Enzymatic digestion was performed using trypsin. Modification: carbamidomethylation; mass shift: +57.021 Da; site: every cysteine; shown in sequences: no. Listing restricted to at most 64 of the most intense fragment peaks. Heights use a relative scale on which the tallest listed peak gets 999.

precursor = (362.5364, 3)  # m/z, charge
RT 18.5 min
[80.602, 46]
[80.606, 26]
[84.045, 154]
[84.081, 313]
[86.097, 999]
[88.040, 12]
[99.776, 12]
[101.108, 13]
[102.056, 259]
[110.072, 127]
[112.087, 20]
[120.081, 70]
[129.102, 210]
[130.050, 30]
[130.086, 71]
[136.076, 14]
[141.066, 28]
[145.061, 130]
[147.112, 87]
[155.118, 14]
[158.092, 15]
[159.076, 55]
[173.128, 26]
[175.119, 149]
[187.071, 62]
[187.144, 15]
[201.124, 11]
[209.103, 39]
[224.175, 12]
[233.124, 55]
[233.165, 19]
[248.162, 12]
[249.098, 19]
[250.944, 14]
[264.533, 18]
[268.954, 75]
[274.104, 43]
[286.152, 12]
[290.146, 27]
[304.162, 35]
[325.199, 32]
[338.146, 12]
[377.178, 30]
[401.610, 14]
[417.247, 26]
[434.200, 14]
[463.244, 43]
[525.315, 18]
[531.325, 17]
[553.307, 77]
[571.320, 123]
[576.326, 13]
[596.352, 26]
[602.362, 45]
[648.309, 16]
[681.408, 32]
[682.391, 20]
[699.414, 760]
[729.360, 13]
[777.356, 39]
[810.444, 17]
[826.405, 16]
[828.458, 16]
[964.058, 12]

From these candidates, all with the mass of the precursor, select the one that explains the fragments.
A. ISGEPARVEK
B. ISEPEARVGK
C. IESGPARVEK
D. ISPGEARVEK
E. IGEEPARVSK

Option: A; peptide: ISGEPARVEK. Tally of matched b and y ions: 7 for A, 2 for B, 5 for C, 5 for D and 1 for E.

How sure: very high
Identified fragments: [(84.045, "Imm-E-18"), (84.081, "Imm-K-17"), (86.097, "Imm-L/I"), (101.108, "Imm-K"), (102.056, "Imm-E"), (112.087, "Imm-R-17"), (129.102, "y1-18"), (130.086, "y1-17"), (145.061, "int SG"), (147.112, "y1"), (159.076, "int GE-28"), (173.128, "a2"), (187.071, "int GE"), (201.124, "b2"), (274.104, "int SGE"), (325.199, "int PAR"), (531.325, "y4"), (553.307, "int PARVE"), (602.362, "y5"), (681.408, "y6-18"), (682.391, "y6-17"), (699.414, "y6"), (810.444, "b8"), (828.458, "y7")]